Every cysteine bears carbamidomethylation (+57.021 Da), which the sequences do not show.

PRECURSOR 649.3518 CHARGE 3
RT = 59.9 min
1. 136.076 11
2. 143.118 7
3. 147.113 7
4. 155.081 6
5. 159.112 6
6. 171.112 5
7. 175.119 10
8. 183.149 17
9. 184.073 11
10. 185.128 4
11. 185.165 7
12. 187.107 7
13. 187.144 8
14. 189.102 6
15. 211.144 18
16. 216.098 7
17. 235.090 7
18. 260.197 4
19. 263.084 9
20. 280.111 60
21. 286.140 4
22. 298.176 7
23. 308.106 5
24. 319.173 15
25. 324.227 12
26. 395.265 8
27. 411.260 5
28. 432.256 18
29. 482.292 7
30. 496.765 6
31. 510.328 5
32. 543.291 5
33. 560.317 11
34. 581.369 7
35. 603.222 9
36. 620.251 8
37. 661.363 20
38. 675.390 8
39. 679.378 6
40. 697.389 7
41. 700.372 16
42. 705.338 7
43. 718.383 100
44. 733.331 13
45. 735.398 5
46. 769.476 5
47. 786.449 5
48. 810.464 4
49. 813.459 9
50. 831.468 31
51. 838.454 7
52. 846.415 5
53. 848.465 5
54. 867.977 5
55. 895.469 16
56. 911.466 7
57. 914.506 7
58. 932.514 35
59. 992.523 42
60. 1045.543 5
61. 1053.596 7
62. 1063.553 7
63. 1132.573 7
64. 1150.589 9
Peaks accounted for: 175.119 is y1 +R, 319.173 is y3 +GS, 432.256 is y4 +I, 560.317 is y5 +Q, 661.363 is y6 +T, 718.383 is y7 +G, 831.468 is y8 +I, 932.514 is y9 +T, 1063.553 is y10 +M, 1150.589 is y11 +S, 187.107 is b2 +VS, 510.328 is b5 +PLL, 581.369 is b6 +A, 543.291 is y5-NH3, 700.372 is y7-H2O, 813.459 is y8-H2O, 914.506 is y9-H2O, 1045.543 is y10-H2O, 1132.573 is y11-H2O, 159.112 is a2, 143.118 is internal IG-CO, 171.112 is internal IG, 183.149 is internal PL-CO, 185.128 is internal LA, 211.144 is internal PL, 216.098 is internal SQ, 298.176 is internal SPL, 324.227 is internal PLL, 395.265 is internal PLLA, 411.260 is internal SPLL
Interpretation: VSPLLASQSMTIGTQIGSR
Confidence in the match: very high, 99%
Modified residues: none; Elemental formula: C82H144N24O28S; Monoisotopic mass: 1945.0303 Da; Mass error: +1.7 ppm; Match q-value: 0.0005; Measured neutral mass: 1945.034 Da; Peptide ends: one end was not made by the enzyme; Residues whose order the peaks leave open: V1-S2, P3-L5, S7-Q8, G17-S18

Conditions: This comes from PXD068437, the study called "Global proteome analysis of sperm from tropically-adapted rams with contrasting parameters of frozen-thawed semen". Origin (species): Ovis aries. Protease: trypsin. The data come from Q Exactive Plus.